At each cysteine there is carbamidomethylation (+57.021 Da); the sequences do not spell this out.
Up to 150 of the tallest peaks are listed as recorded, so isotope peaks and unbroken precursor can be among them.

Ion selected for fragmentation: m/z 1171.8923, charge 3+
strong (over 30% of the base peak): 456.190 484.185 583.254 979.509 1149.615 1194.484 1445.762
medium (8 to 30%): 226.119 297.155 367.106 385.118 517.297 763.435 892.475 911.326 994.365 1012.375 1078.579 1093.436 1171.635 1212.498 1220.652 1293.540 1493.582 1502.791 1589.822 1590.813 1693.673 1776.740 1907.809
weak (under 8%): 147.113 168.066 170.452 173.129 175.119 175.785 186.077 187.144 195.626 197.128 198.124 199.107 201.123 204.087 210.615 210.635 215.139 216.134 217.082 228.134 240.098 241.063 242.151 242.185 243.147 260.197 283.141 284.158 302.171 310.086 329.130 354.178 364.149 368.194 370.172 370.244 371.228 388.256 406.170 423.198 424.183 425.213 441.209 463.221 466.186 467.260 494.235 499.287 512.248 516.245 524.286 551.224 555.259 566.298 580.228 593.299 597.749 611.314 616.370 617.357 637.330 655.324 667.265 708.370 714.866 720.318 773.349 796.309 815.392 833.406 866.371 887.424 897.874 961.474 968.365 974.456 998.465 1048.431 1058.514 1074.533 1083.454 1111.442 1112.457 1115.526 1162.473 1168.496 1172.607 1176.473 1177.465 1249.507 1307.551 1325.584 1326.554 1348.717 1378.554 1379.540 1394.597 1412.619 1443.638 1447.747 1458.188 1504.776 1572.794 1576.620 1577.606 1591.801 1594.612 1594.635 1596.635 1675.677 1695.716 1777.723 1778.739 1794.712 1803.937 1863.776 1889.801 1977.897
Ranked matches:
- CPSGVVPACHNSEDTVTISGPQAAVSEFVEQLK (confidence 0.99)
Theoretical neutral mass: 3512.6552 Da
Share of listed intensity explained: 37%
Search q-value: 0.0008
Protein match: Fatty acid synthase (Fasn, G3GXD7)
Precursor neutral mass: 3512.655 Da
Peak assignments:
* 147.113 = y1
* 260.197 = y2
* 388.256 = y3
* 517.297 = y4
* 616.370 = y5
* 763.435 = y6
* 892.475 = y7
* 979.509 = y8
* 1078.579 = y9
* 1149.615 = y10
* 1220.652 = y11
* 1348.717 = y12
* 1445.762 = y13
* 1502.791 = y14
* 1589.822 = y15
* 1803.937 = y17
* 242.185 = y2-H2O
* 370.244 = y3-H2O
* 371.228 = y3-NH3
* 499.287 = y4-H2O
* 714.866 = y13-NH3²⁺
* 1572.794 = y15-NH3
* 1162.473 = b11-NH3
* 1249.507 = b12-NH3
* 1378.554 = b13-NH3
* 1493.582 = b14-NH3
* 1594.635 = b15-NH3
* 897.874 = b17-NH3²⁺
* 1907.809 = b18-NH3
* 242.151 = internal-AAV
* 283.141 = internal-GPQ
* 297.155 = internal-PQA
* 302.171 = internal-TVT
* 329.130 = internal-PAC
* 354.178 = internal-GPQA
* 364.149 = internal-SEF
* 368.194 = internal-PQAA
* 370.172 = internal-SGPQ
* 463.221 = internal-VSEF
* 466.186 = internal-PACH
* 467.260 = internal-PQAAV
* 580.228 = internal-PACHN
* 667.265 = internal-PACHNS
* 1590.813 = y15 isotope

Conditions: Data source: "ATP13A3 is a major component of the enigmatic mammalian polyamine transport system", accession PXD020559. The sample comes from Cricetulus griseus. The sample: strain: CHO cells; material: cells; extract: membrane fraction. Proteins were digested with trypsin. The measurements were made on Q Exactive HF. Charge deconvolution was applied to those fragments whose charge was readable.